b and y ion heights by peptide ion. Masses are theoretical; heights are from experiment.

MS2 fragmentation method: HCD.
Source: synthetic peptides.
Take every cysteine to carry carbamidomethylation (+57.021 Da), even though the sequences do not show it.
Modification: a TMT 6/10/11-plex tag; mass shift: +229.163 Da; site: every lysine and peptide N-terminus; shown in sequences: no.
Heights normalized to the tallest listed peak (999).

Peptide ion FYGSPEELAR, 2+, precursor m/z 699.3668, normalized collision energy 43
175.119|999 y1
246.156|130 y2
359.240|410 y3
377.239|559 b1
488.283|290 y4
540.302|240 b2
597.323|300 b3
617.325|30 y5
684.355|769 b4
714.378|200 y6
801.410|50 y7
858.432|220 y8
910.451|360 b6
1021.495|260 y9
1039.493|270 b7
1152.578|30 b8

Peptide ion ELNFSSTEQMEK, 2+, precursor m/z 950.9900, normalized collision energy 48
359.213|999 b1
376.276|210 y1
472.297|280 b2
505.318|90 y2
586.340|380 b3
636.359|60 y3
733.408|100 b4
764.417|20 y4
820.440|80 b5
893.460|20 y5
907.472|20 b6
1008.520|10 b7
1137.562|10 b8

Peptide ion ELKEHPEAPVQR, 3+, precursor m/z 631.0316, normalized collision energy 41
175.119|720 y1
303.178|70 y2
359.213|302 b1
398.719|46 y7++
402.246|23 y3
415.281|139 b3++
467.249|23 y8++
472.297|163 b2
479.802|511 b4++
499.299|302 y4
548.332|790 b5++
570.336|651 y5
596.858|46 b6++
661.379|325 b7++
696.898|209 b8++
699.378|186 y6
710.399|46 y10++
745.424|46 b9++
766.941|93 y11++
794.959|23 b10++
796.431|999 y7
829.555|70 b3
933.490|256 y8
958.597|139 b4
1062.533|70 y9
1095.656|93 b5

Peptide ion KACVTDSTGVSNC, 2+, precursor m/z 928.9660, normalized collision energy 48
179.048|709 y1
293.091|110 y2
380.123|20 y3
567.323|999 b6++
587.428|380 b1
610.839|160 b7++
658.465|130 b2
661.363|60 b8++
689.874|20 b9++
818.496|120 b3
917.564|40 b4
1018.612|20 b5
1133.639|130 b6
1220.671|20 b7

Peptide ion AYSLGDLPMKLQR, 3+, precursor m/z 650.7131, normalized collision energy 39
175.119|403 y1
301.207|346 b1
303.178|38 y2
416.262|58 y3
452.784|19 y5++
464.271|192 b2
501.310|211 y6++
551.303|307 b3
557.852|999 y7++
615.366|38 y8++
643.876|38 y9++
664.387|96 b4
721.408|77 b5
743.934|38 y11++
767.939|58 b10++
773.519|19 y4
824.481|19 b11++
825.466|96 y12++
836.435|807 b6
888.510|77 b12++
904.560|38 y5
949.519|115 b7
1001.613|135 y6
1114.697|38 y7
1286.745|38 y9

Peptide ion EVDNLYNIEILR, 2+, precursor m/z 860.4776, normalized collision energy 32
175.119|539 y1
288.203|70 y2
359.213|579 b1
401.287|320 y3
458.281|250 b2
530.330|80 y4
573.308|999 b3
643.414|70 y5
687.351|260 b4
757.457|120 y6
800.435|470 b5
920.520|210 y7
963.498|240 b6
1033.604|110 y8
1077.541|320 b7
1147.647|729 y9
1190.625|110 b8
1262.674|260 y10
1319.668|290 b9
1361.742|290 y11
1432.752|110 b10
1545.836|120 b11